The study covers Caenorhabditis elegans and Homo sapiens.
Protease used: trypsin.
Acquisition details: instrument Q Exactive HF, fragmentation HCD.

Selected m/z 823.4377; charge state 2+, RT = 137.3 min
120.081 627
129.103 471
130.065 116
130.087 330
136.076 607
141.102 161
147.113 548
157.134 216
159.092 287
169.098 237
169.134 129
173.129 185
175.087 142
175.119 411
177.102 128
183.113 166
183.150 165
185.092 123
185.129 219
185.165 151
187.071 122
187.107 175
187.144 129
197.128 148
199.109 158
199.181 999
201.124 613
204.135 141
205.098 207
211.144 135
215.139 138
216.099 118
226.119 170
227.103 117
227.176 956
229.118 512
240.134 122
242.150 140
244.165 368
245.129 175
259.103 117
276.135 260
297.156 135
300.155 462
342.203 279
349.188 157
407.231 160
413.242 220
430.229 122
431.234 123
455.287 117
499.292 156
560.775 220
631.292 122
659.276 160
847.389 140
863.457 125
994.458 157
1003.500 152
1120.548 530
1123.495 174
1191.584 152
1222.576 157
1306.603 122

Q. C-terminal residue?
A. Lysine (K).

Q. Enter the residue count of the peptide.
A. 15 residues long.

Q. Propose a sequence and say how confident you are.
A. ILLDAPC[Carbamidomethyl]SGTGVIW[Oxidation]K (prob. 90%)

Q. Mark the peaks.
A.
* 129.10 = y1-H2O
* 130.09 = y1-NH3
* 147.11 = y1
* 159.09 = imm W
* 199.18 = a2
* 216.10 = internal-GTG
* 227.18 = b2
* 300.16 = internal-LDA
* 342.20 = internal-LLD
* 349.19 = y2
* 413.24 = internal-LLDA
* 455.29 = b4
* 560.78 = y10++
* 863.46 = y8
* 1120.55 = y10
* 1191.58 = y11
* 1306.60 = y12

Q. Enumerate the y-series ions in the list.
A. y1, y2, y8, y10, y11 and y12.

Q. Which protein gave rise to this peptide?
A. 26S rRNA (cytosine-C(5))-methyltransferase nsun-1 (nsun-1, Q9TYV5, Caenorhabditis elegans), residues 379 to 393.

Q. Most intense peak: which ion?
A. m/z 199.181 is due to a2, that is, the first 2 residues (IL), charge 1+, minus CO.